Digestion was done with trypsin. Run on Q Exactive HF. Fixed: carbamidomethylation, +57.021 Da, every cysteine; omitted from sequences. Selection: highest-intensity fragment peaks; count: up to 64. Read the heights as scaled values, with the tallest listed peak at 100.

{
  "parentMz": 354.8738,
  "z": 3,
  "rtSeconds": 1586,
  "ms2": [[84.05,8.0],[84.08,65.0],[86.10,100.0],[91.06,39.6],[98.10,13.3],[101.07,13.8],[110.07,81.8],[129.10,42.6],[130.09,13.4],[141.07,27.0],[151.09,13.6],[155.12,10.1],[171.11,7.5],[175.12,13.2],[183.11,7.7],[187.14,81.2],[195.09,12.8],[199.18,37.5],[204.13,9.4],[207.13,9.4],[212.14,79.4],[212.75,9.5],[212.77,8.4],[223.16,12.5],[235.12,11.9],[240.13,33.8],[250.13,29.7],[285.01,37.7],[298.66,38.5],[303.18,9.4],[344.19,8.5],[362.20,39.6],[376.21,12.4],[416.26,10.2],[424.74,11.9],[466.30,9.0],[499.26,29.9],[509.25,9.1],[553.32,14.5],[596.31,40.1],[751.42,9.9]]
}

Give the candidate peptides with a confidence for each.
TLPPTHIAGR
Estimated confidence: 0.99

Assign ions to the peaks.
86.10: L/I immonium
110.07: H immonium
175.12: y1
187.14: a2
303.18: y3
376.21: y7²⁺
416.26: y4
424.74: y8²⁺
553.32: y5
751.42: y7

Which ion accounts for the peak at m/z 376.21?
The ion observed at m/z 376.21 is y7²⁺. It represents the last 7 residues (PTHIAGR), charge 2+.

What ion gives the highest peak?
It is L/I immonium at m/z 86.10: the immonium ion of leucine or isoleucine.

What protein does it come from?
Phospho-sugar mutase (NMQ05_06335, A0ACD4B9X1, Microbacterium maritypicum), residues 472 to 481 (not unique: other genes encoding it, 2).

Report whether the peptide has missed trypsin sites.
No site was missed.